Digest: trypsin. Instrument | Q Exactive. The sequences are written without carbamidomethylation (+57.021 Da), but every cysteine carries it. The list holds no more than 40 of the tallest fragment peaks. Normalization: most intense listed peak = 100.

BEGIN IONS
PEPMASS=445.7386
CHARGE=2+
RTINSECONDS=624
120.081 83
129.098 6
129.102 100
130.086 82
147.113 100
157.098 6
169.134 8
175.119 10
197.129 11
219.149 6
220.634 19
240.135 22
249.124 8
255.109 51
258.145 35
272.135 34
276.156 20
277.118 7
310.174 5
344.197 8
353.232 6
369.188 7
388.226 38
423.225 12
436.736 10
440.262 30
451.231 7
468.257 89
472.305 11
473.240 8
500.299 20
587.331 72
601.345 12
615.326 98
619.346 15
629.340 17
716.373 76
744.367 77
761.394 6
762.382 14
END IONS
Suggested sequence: DRPVFEK (prob. 0.99)
PTMs: none; Calculated monoisotopic mass: 889.4658 Da; Explained intensity: 90%; Bond coverage: 6 of 6; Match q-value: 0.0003; Observed mass: 889.463 Da
Identified fragments: imm F 120.081, y(1)-18 129.102, y(1)-17 130.086, y(1) 147.113, PV-28 internal 169.134, PV internal 197.129, FE-28 internal 249.124, b(2)-17 255.109, y(2)-18 258.145, b(2) 272.135, y(2) 276.156, FE internal 277.118, y(5)^2 310.174, PVF internal 344.197, RPV internal 353.232, b(3) 369.188, y(6)^2 388.226, y(3) 423.225, precursor-18^2 436.736, a(4) 440.262, b(4)-17 451.231, b(4) 468.257, PVFE internal 473.240, RPVF internal 500.299, a(5) 587.331, b(5) 615.326, y(5) 619.346, a(6) 716.373, b(6) 744.367